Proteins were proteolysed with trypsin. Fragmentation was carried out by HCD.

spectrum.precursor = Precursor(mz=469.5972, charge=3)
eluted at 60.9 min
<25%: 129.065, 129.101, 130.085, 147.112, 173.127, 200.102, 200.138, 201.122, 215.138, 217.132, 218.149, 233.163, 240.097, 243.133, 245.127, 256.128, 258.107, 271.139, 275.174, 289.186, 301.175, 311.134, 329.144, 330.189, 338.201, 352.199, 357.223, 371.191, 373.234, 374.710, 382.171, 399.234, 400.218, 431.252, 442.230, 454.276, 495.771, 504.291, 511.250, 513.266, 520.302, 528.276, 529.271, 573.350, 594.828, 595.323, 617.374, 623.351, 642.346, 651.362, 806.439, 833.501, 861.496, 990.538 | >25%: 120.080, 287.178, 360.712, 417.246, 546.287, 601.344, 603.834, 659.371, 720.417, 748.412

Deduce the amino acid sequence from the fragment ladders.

Taking the precursor at m/z 469.5972 with its charge of 3+, we get a neutral mass of 1405.770 Da.

Take water plus a proton (19.018) as the start and read the y series from the C-terminus:
y1 147.112: +128.094 = K
y2 218.149: +71.037 = A
y3 289.186: +71.037 = A
y4 417.246: +128.060 = Q
y5 546.287: +129.041 = E
y6 659.371: +113.084 = L/I
y7 806.439: +147.068 = F
Spacing between the final y ion and MH+: 600.34 = a gap, not read here

Beginning at a proton (1.007), read the b ions from the N-terminus:
b2 201.122: +200.115 = a gap (could be L/I + S, or T + V, in either order)
b3 357.223: +156.101 = R
b4 454.276: +97.053 = P
b5 601.344: +147.068 = F
b6 748.412: +147.068 = F
b7 861.496: +113.084 = L/I
b8 990.538: +129.042 = E

That gives {200.115}RPFFLEQAAK; these steps do not settle the rest. Leu and Ile weigh the same, so both are written L.

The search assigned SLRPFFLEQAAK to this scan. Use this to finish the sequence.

Gap 200.115 -> SL (200.116)
Calculated mass 1405.772 Da; observed 1405.770 Da.

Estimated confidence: firm, 99%
Labelled peaks:
F immonium	120.08
y1-H2O	129.10
y1-NH3	130.09
y1	147.11
a2	173.13
int QA	200.10
y2-H2O	200.14
b2	201.12
int LE-CO	215.14
int PF-CO	217.13
y2	218.15
int EQ-H2O	240.10
int LE	243.13
int PF	245.13
int EQ	258.11
int QAA	271.14
y3	289.19
b5++	301.18
int EQA-H2O	311.13
int EQA	329.14
y6++	330.19
b3	357.22
int LEQ	371.19
b6++	374.71
y4-H2O	399.23
y4-NH3	400.22
y4	417.25
b7++	431.25
int LEQA	442.23
b4	454.28
b8++	495.77
y5-H2O	528.28
y5	546.29
a5	573.35
y10-H2O++	594.83
b10++	595.32
b5	601.34
y10++	603.83
y6-NH3	642.35
y6	659.37
a6	720.42
b6	748.41
y7	806.44
a7	833.50
b7	861.50
b8	990.54